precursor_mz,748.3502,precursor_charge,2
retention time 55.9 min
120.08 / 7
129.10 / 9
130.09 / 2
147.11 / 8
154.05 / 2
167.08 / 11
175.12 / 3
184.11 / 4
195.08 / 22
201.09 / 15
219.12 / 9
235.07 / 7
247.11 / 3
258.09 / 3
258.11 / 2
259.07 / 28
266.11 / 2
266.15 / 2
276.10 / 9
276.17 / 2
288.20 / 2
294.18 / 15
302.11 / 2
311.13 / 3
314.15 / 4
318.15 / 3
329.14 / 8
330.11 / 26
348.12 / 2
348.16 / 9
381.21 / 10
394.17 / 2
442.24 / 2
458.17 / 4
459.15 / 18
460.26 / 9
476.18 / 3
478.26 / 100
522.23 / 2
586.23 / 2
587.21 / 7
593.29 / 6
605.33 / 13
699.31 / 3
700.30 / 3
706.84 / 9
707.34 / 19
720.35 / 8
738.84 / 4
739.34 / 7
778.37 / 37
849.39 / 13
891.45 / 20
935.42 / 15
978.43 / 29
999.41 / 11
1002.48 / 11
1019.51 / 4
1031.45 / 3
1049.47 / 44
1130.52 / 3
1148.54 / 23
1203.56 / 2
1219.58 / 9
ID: LSM[+15.9949]VAEEDSTELR
Estimated confidence: confident
Mods: oxidation on M3
Calculated mass: 1494.6872 Da
Intensity explained: 23%
Bond coverage: 8 of 12
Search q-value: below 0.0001
Protein match: 3'(2'),5'-bisphosphate nucleotidase (CHLRE_01g030250v5, A8HQG9)
Residues: 60-72
Protein's organism: Chlamydomonas reinhardtii
Neutral mass: 1494.686 Da
Order not fixed by the main ion series: L1-M3, S9-E11
Fragment annotation: 175.12 y_1+, 288.20 y_2+, 318.15 internal M[+15.9949]VA, 348.16 b_3+, 605.33 y_5+, 720.35 y_6+, 739.34 precursor-H2O++, 849.39 y_7+, 978.43 y_8+, 1049.47 y_9+, 1130.52 y_10-H2O+, 1148.54 y_10+
Probable co-eluting peptide: QM[+15.9949]AEQIANDPSFK [z=2] - 147.11 y_1+, 276.10 b_2+, 294.18 y_2+, 381.21 y_3+, 476.18 b_4+, 478.26 y_4+, 593.29 y_5+, 707.34 y_6+, 778.37 y_7+, 891.45 y_8+, 1019.51 y_9+

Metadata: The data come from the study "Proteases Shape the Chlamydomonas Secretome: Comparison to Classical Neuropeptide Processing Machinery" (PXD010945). Biological source: Chlamydomonas reinhardtii. Sample conditions: material: soluble secretome of mating gametes; extract: SDS-PAGE gel slice, tryptic digest. Enzyme: trypsin. Spectra were acquired on Orbitrap Fusion.